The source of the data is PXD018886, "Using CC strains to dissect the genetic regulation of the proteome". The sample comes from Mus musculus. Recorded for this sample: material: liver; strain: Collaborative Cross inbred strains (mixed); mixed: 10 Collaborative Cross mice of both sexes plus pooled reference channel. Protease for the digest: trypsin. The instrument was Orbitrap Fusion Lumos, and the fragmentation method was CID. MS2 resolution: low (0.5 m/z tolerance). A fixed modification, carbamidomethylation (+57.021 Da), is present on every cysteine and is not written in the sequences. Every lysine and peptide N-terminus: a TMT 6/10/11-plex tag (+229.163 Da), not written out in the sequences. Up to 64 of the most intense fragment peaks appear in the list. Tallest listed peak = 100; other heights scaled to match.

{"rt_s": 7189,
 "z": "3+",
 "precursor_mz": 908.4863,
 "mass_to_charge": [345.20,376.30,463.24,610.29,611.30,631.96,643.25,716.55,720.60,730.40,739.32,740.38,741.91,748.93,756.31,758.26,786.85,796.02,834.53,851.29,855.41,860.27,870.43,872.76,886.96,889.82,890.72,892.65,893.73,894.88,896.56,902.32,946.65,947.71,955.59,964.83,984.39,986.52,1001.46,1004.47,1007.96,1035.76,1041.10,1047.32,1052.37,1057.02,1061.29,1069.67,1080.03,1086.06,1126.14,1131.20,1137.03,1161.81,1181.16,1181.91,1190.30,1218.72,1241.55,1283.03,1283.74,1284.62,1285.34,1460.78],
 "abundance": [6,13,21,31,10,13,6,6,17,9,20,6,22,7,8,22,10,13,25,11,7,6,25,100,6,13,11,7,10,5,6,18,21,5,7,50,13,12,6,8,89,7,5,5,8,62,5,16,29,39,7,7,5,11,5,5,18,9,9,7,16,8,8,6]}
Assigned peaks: 1004.47 (y9), 1460.78 (y13), 870.43 (y15^2 +QE[Cation:Na]), 1041.10 (y18^2 +IVE), 1069.67 (y19^2 +G), 1126.14 (y20^2 +I), 1190.30 (y21^2 +Q), 345.20 (b1 +D), 643.25 (b4 +QIG), 756.31 (b5 +I), 855.41 (b6 +V), 730.40 (b11^2), 786.85 (b12^2 +L), 1161.81 (b19^2), 1218.72 (b20^2 +N), 986.52 (y9-H2O), 1181.16 (y21-H2O^2), 739.32 (b5-NH3), 984.39 (b7 or y17^2), 740.38 (b5-NH3 isotope)
Interpretation: DQIGIVEQEPVLFSTTIAENIR with a sodium ion in place of a proton (+21.982 Da) (unlocalised)
Posterior probability: 40%
Observed mass: 2722.437 Da